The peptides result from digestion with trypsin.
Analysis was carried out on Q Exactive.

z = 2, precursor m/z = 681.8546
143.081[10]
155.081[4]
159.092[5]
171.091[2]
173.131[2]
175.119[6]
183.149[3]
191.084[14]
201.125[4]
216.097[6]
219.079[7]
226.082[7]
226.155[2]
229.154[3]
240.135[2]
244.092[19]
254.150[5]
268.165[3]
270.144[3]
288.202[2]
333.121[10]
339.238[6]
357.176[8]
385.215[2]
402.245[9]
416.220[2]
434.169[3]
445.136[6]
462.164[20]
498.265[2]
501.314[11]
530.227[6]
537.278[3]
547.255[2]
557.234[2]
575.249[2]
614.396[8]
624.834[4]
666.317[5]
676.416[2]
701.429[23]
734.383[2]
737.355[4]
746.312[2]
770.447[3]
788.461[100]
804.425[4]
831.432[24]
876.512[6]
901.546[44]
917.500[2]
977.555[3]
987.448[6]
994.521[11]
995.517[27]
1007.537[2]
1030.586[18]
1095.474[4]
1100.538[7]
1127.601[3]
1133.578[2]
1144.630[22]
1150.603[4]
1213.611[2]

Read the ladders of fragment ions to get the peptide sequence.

For the precursor at m/z 681.8546 in charge state 2+, the neutral mass is 1361.695 Da.

y series, read from the C-terminus, beginning at water plus a proton (19.018):
y1 175.119: +156.101 = R
y2 288.202: +113.083 = L/I
y3 402.245: +114.043 = N
y4 501.314: +99.069 = V
y5 614.396: +113.082 = L/I
y6 701.429: +87.033 = S
y7 788.461: +87.032 = S
y8 901.546: +113.085 = L/I
y9 1030.586: +129.040 = E
y10 1144.630: +114.044 = N
MH+ minus the last y ion: 218.07 = a mass that would fit A + M(+15.99), or M + S

b ladder (N-terminus first), start = proton (1.007):
b2 219.079: +218.072 = a mass that would fit A + M(+15.99), or M + S
b3 333.121: +114.042 = N
b4 462.164: +129.043 = E
b5 575.249: +113.085 = L/I

So far the sequence reads [gap 218.072]NELSSLVNLR, with masses in place of the unread parts. L is written for L/I.

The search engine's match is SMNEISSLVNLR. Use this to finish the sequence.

218.072 Da is SM, whose residues add up to 218.073.
Whole peptide: calculated 1361.697 Da, measured 1361.695.

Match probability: 0.99
Peaks accounted for: 175.119: y1, 288.202: y2, 402.245: y3, 501.314: y4, 614.396: y5, 701.429: y6, 788.461: y7, 901.546: y8, 1030.586: y9, 1144.630: y10, 219.079: b2, 333.121: b3, 462.164: b4, 575.249: b5, 385.215: y3-NH3, 770.447: y7-H2O, 1127.601: y10-NH3, 445.136: b4-NH3, 557.234: b5-H2O, 191.084: a2, 434.169: a4, 547.255: a5, 201.125: internal IS, 216.097: internal NE-CO, 226.082: internal NE-H2O, 244.092: internal NE, 357.176: internal NEI